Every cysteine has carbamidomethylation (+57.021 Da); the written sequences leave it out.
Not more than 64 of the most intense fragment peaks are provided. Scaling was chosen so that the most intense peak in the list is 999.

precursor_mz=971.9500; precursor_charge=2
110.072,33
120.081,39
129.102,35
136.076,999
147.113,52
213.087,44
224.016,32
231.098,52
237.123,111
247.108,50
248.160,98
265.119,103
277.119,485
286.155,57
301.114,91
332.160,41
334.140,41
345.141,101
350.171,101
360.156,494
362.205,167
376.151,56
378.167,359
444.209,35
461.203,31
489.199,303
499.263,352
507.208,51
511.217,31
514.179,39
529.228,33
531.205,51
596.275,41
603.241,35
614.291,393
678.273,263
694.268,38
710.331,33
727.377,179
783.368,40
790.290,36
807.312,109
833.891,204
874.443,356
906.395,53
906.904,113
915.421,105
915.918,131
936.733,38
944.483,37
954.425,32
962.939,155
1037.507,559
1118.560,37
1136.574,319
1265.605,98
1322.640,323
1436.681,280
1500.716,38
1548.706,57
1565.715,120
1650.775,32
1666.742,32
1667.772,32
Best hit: [Acetyl]-AYTENGEVYFIDHNTK
Assignment confidence: near certain
Modified residues: acetylation on the N-terminus | Chemical formula: C87H123N21O30 | Matched intensity: 92% | Bonds covered: 15 of 15 | Measured neutral mass: 1941.885 Da | Order not fixed by the main ion series: none
What each peak is: 136.076: Y immonium; 1037.507: y8; 360.156: b3-H2O; 277.119: b2; 614.291: y5; 378.167: b3; 874.443: y7; 499.263: y4; 1322.640: y11; 1136.574: y9; 489.199: b4-H2O; 1436.681: y12; 678.273: b6; 833.891: y14++; 727.377: y6; 362.205: y3; 962.939: precursor-H2O++; 915.918: y15++ isotope; 1565.715: y13; 906.904: y15-NH3++; 237.123: internal-YT-CO; 807.312: b7; 915.421: y15++; 265.119: internal-YT; 345.141: internal-TEN; 350.171: a3; 248.160: y2; 1265.605: y10; 301.114: internal-ENG; 1548.706: y13-NH3; 906.395: b8; 147.113: y1; 231.098: internal-TE; 507.208: b4; 247.108: internal-YT-H2O; 213.087: internal-TE-H2O; 596.275: y5-H2O; 783.368: y13++; 120.081: F immonium; 1118.560: y9-H2O; 790.290: b7-NH3; 603.241: b5-H2O; 129.102: y1-H2O; 110.072: H immonium; 710.331: y12-NH3++

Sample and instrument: Sample origin: Homo sapiens. The sample: strain: K562; material: cytoplasmic fraction; extract: total protein; method: nanoLC-MS/MS Q Exactive Plus, data-dependent. Peptide fragmentation: HCD.